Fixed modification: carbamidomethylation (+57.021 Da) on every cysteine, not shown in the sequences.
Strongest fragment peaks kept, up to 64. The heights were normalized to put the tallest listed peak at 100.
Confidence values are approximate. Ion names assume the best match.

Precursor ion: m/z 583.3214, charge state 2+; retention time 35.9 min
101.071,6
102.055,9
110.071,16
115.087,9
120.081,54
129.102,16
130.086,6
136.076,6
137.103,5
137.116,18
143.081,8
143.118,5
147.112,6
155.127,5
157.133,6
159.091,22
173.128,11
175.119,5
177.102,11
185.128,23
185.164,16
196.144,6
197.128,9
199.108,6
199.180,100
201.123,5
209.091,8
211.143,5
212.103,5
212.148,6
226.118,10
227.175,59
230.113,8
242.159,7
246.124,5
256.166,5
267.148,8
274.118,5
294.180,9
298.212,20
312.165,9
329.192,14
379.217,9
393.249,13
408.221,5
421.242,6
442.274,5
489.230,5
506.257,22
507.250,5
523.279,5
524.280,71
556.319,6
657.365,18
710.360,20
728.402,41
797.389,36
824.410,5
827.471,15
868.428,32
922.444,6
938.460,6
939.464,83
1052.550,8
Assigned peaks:
185.128 → y1
524.280 → y4
710.360 → y5
797.389 → y6
868.428 → y7
939.464 → y8
1052.550 → y9
227.175 → b2
298.212 → b3
507.250 → y4-NH3
922.444 → y8-NH3
199.180 → a2
115.087 → int(AA-CO)
143.081 → int(AA)
212.103 → int(AAS-H2O)
226.118 → int(PQ)
230.113 → int(AAS)
246.124 → int(SW-CO)
256.166 → int(LAA)
274.118 → int(SW)
101.071 → imm(Q)
159.091 → imm(W)
Hits:
  ILAASWPQNR(+10.01), firm
Modifications: a heavy SILAC label on R10
Molecular formula: C46[13C]6H82N12[15N]4O14
Protein's organism: Homo sapiens

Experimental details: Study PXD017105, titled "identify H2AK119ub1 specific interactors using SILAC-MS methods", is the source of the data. The specimen is from Homo sapiens. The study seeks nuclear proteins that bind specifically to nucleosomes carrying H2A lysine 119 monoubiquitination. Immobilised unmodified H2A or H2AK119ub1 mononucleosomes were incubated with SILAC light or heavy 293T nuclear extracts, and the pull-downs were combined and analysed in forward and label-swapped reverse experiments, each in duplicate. Sample details: strain: HEK293T; material: nuclear extract pull-down; extract: mononucleosome pull-down, in-gel digest; bait: H2AK119ub1 mononucleosome and unmodified H2A mononucleosome mixed. The protease here was trypsin. The peptide ions were fragmented by HCD; the mass spectrometer was Q Exactive.